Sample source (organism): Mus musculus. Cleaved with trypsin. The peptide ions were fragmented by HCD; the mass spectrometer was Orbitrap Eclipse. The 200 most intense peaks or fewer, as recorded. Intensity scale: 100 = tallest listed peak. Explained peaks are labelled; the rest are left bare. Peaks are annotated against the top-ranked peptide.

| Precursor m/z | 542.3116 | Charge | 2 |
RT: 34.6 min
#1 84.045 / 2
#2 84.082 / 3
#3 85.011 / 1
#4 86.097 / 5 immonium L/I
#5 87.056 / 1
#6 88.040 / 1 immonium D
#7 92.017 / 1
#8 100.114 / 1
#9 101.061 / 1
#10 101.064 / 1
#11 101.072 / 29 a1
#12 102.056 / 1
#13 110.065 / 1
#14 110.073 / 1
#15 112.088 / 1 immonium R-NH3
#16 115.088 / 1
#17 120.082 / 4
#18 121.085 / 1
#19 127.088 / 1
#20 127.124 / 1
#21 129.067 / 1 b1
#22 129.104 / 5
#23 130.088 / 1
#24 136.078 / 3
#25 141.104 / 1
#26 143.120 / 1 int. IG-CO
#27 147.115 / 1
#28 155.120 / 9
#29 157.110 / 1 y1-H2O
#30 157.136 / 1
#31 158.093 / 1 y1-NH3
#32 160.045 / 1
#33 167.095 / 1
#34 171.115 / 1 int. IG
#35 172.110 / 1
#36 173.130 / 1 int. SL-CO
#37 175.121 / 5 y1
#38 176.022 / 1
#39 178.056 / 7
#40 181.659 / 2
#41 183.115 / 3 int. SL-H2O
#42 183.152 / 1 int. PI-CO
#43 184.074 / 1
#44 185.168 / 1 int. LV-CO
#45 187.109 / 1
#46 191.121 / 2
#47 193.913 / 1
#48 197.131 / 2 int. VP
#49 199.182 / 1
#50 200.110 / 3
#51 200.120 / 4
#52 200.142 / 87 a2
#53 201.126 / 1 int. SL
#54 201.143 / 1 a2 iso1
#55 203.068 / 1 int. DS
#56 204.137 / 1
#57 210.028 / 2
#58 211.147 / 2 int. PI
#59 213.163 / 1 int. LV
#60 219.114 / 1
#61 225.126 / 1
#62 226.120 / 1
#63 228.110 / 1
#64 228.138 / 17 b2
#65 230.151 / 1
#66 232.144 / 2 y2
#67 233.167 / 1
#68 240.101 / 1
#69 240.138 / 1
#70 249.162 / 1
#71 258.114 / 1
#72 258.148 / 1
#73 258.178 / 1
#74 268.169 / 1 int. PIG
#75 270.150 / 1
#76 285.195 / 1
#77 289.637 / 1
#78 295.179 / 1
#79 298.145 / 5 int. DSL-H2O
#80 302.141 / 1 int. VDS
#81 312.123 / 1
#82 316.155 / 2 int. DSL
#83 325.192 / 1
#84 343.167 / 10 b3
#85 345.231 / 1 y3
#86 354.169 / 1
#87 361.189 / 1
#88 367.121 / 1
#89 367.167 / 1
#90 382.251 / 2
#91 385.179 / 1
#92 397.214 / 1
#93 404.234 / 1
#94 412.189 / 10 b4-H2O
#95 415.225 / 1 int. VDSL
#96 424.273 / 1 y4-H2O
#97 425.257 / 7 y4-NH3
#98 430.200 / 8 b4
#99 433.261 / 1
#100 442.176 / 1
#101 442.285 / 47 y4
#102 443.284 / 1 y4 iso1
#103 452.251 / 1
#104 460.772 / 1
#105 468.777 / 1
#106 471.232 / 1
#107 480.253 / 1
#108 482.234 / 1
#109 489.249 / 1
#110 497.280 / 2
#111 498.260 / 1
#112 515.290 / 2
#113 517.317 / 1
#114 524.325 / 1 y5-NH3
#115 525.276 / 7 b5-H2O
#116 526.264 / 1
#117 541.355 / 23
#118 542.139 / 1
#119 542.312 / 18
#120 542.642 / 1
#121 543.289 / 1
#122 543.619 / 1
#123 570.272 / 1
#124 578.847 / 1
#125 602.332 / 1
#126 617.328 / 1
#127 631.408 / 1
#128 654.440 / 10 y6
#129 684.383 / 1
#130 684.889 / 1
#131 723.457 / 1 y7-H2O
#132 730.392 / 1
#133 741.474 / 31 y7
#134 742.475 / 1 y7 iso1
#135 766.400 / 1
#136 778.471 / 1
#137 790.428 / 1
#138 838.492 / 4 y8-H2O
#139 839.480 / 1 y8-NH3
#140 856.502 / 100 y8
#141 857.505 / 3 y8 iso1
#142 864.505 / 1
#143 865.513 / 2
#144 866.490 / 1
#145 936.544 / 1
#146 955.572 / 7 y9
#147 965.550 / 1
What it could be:
* [Carbamidomethyl]-AVDSLVPIGR | 85%
Modified residues: carbamidomethylation on the N-terminus
Chemical formula: C47H82N14O15
Monoisotopic mass: 1082.6084 Da
Precursor error: +0.2 ppm
Intensity explained: 73%
Cleavages seen: 8 of 9
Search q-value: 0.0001
Observed mass: 1082.609 Da
Residues the ladder does not order: L5-V6